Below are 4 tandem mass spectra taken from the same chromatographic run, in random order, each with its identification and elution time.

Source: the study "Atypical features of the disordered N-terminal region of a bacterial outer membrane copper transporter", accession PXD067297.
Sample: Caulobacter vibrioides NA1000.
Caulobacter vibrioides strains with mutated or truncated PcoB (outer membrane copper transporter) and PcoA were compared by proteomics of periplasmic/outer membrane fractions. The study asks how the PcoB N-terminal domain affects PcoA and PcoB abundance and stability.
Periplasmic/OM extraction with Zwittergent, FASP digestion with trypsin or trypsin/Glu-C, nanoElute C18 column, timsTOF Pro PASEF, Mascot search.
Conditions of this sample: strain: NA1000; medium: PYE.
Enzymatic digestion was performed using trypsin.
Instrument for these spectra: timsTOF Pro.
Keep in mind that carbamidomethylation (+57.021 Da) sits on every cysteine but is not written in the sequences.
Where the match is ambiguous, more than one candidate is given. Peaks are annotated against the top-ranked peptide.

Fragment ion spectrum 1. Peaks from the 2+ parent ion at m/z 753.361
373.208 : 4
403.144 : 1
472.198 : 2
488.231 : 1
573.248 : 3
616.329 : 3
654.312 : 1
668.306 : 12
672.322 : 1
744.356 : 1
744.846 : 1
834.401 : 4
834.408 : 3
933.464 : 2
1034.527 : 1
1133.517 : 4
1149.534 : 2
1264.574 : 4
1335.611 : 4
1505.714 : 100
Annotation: 373.208 [y3], 488.231 [y4], 616.329 [y5], 834.401 [y7], 933.464 [y8], 1034.527 [y9], 1149.534 [y10], 1264.574 [y11], 1335.611 [y12], 668.306 [y12^2], 472.198 [b5], 573.248 [b6], 672.322 [b7], 1133.517 [b11], 654.312 [b7-H2O], 744.356 [precursor-H2O^2], 744.846 [precursor-NH3^2], 1505.714 [precursor], 403.144 [int(ADDT)]
Ranked matches:
- AVADDTVSMKDPQ[+0.9840]K 0.98
Eluted at 19.5 min

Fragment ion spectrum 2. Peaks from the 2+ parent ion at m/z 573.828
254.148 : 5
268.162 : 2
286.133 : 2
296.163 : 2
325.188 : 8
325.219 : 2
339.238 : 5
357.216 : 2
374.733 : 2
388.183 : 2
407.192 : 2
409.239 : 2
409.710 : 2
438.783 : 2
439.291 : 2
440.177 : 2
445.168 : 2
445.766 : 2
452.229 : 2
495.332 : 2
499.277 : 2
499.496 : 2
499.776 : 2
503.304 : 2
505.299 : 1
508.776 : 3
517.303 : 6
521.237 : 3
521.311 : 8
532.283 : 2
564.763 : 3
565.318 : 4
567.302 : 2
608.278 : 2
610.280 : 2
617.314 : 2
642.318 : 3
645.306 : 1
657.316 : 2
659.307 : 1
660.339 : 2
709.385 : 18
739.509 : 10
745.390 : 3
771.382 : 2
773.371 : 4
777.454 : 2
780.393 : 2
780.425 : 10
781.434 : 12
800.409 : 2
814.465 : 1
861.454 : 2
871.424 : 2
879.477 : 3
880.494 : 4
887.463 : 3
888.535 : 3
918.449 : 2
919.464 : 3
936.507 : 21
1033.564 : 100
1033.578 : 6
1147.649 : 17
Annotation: 521.311 [y4], 709.385 [y6], 780.425 [y7], 879.477 [y8], 936.507 [y9], 1033.564 [y10], 268.162 [b3], 887.463 [b9], 357.216 [y3-NH3], 508.776 [y10-NH3^2], 565.318 [precursor-NH3^2], 254.148 [int(PGV)], 325.188 [int(PGVA)], 407.192 [int(ASTF)]
Ranked matches:
- IPGVASTFNLK 0.99
Eluted at 36.9 min

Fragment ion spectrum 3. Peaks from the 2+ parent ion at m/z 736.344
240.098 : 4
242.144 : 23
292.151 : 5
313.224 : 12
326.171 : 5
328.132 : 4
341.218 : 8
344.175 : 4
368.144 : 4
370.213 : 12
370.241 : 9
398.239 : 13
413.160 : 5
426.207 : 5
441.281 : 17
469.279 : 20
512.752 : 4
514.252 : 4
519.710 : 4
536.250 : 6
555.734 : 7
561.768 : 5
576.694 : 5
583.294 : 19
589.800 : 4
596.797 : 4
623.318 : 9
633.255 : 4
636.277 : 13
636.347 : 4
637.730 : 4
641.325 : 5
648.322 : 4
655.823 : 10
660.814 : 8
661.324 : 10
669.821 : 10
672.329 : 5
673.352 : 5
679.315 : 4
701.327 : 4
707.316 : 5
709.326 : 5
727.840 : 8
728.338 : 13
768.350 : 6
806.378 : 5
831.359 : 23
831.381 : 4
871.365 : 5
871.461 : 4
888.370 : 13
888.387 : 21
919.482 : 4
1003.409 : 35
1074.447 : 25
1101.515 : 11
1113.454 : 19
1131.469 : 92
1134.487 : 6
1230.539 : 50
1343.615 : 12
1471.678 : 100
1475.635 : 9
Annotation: 368.144 [y3], 633.255 [y6], 831.359 [y8], 888.387 [y9], 1003.409 [y10], 1074.447 [y11], 1131.469 [y12], 1230.539 [y13], 1343.615 [y14], 341.218 [b4], 398.239 [b5], 469.279 [b6], 641.325 [b8], 669.821 [b15^2], 1113.454 [y12-H2O], 623.318 [b8-H2O], 660.814 [b15-H2O^2], 313.224 [a4], 441.281 [a6], 1471.678 [precursor]
Ranked matches:
- AGLVGADGPTHAGSFD 0.99
Eluted at 27.8 min

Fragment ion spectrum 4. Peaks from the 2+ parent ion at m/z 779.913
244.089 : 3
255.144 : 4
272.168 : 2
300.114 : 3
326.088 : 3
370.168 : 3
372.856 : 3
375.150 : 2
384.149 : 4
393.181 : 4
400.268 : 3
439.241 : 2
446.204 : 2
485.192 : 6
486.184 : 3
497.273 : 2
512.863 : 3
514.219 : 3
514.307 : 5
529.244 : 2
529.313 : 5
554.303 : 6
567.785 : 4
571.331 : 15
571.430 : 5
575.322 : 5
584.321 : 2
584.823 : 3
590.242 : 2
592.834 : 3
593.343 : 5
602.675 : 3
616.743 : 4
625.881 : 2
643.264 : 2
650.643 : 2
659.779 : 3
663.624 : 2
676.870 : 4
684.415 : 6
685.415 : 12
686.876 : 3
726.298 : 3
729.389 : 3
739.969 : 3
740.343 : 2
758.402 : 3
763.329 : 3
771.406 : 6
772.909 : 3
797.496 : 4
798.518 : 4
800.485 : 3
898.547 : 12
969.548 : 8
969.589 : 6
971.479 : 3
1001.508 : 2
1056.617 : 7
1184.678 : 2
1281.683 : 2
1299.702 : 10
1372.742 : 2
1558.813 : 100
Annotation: 272.168 [y2], 400.268 [y3], 514.307 [y4], 571.331 [y5], 684.415 [y6], 797.496 [y7], 898.547 [y8], 969.589 [y9], 1056.617 [y10], 1184.678 [y11], 592.834 [y11^2], 1299.702 [y12], 729.389 [y14^2], 375.150 [b4], 590.242 [b6], 255.144 [y2-NH3], 554.303 [y5-NH3], 584.321 [y11-NH3^2], 1281.683 [y12-H2O], 676.870 [y13-H2O^2], 485.192 [b5-H2O], 486.184 [b5-NH3], 643.264 [b7-H2O], 971.479 [b10-NH3], 771.406 [precursor-NH3^2], 1558.813 [precursor], 584.823 [y11-NH3^2 isotope]
Ranked matches:
- TSADQSATLIGNKPR 0.99
Eluted at 22.2 min